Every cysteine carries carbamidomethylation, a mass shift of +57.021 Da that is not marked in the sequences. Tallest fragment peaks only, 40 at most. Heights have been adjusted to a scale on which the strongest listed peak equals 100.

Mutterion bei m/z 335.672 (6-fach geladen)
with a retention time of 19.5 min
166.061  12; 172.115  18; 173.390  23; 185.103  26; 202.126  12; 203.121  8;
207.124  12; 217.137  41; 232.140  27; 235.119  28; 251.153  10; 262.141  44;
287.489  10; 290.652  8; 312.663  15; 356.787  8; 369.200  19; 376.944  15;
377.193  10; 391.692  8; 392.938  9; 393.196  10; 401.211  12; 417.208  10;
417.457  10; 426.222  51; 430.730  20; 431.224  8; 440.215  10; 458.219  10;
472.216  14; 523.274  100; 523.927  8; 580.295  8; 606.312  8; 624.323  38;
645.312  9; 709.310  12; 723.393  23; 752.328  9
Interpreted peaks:
* 232.14 = y2 +GR
* 369.20 = y3 +H
* 185.10 = y3(2+)
* 426.22 = y4 +G
* 523.27 = y5 +P
* 262.14 = y5(2+)
* 624.32 = y6 +T
* 312.66 = y6(2+)
* 723.39 = y7 +V
* 430.73 = y8(2+) +H
* 287.49 = y8(3+)
* 606.31 = y6-18
* 203.12 = a2
* 207.12 = int(PH-28)
* 235.12 = int(PH)
* 251.15 = int(HL)
Possible sequences:
1. VMLPHSSM(ox)HLHVTPGHGR (confidence 60%)
2. VM(ox)LPHSSMHLHVTPGHGR (confidence 30%)
From protein: IgGFc-binding protein N-terminal domain-containing protein (FEAC_00790, A0A0D8FYY6) | Precursor neutral mass: 2007.988 Da

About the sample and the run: The sample under study is from Ferrimicrobium acidiphilum DSM 19497. The sample: run type: fraction series; strain: DSM 19497; material: cells; fraction: basic reverse phase fraction 11. The digestion used trypsin. Acquired on Orbitrap Fusion with HCD.